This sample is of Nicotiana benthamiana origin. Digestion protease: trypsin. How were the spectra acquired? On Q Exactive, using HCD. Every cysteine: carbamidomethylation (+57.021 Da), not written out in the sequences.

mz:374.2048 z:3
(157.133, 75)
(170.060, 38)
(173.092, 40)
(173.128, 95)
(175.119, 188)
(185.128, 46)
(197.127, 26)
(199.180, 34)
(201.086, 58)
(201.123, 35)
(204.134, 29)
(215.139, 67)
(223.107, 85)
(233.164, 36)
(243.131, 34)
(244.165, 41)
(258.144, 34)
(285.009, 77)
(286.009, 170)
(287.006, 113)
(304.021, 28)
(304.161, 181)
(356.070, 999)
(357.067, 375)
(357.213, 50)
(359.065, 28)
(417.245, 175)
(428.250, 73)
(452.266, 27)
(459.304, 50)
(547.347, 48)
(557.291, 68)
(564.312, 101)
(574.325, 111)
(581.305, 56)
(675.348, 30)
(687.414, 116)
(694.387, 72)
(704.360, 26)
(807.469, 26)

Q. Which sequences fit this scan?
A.
1. KEVAEFIER, 0.99

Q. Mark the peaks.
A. y(1) at 175.119; y(2) at 304.161; y(3) at 417.245; y(4) at 564.312; b(2) at 258.144; b(3) at 357.213; b(4) at 428.250; b(5) at 557.291; b(6) at 704.360; y(5)-H2O at 675.348

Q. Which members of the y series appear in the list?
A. y1, y2, y3 and y4.

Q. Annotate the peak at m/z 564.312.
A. It is y(4) at m/z 564.312: the last 4 residues (FIER), charge 1+.